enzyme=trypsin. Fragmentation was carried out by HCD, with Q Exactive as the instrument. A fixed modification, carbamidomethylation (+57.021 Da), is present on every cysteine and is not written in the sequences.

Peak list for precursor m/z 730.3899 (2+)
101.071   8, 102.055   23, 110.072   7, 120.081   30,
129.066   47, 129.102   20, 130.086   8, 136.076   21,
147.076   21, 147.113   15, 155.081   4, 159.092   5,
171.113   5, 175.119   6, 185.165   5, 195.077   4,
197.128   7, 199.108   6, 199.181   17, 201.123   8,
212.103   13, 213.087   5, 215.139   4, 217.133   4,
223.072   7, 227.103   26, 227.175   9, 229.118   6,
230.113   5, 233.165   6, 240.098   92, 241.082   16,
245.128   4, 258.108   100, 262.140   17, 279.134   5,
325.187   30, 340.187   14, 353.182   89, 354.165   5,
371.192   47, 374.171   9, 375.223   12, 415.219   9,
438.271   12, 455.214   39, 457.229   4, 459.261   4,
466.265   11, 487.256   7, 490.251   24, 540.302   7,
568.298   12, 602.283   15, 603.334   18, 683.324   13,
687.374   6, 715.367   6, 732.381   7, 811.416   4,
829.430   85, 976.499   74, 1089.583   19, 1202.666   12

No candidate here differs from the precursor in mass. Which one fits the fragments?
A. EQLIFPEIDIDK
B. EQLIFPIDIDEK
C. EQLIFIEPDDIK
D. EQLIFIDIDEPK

The peptide is EQLIFPEIDIDK (A). b and y ion matches: 13 for A, 9 for B, 10 for C and 8 for D.

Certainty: 0.99
Marked peaks:
| m/z | ion |
|---|---|
| 258.108 | b2 |
| 240.098 | b2-H2O |
| 353.182 | b3-H2O |
| 829.430 | y7 |
| 976.499 | y8 |
| 371.192 | b3 |
| 455.214 | PEID internal |
| 120.081 | F immonium |
| 227.103 | PE internal |
| 490.251 | y4 |
| 102.055 | a1 |
| 129.102 | y1-H2O |
| 1089.583 | y9 |
| 603.334 | y5 |
| 262.140 | y2 |
| 199.181 | LI-CO internal |
| 241.082 | b2-NH3 |
| 147.113 | y1 |
| 340.187 | PEI internal |
| 683.324 | PEIDID internal |
| 1202.666 | y10 |
| 375.223 | y3 |
| 568.298 | PEIDI internal |
| 466.265 | b4-H2O |
| 227.175 | LI internal |
| 374.171 | FPE internal |
| 415.219 | y7++ |
| 130.086 | y1-NH3 |
| 201.123 | ID-CO internal |
| 101.071 | Q immonium |
| 732.381 | y6 |
| 487.256 | IFPE internal |
| 199.108 | PE-CO internal |
| 229.118 | ID internal |
| 354.165 | b3-NH3 |
| 230.113 | a2 |
| 245.128 | FP internal |
| 457.229 | IDID internal |
| 217.133 | FP-CO internal |
| 811.416 | y7-H2O |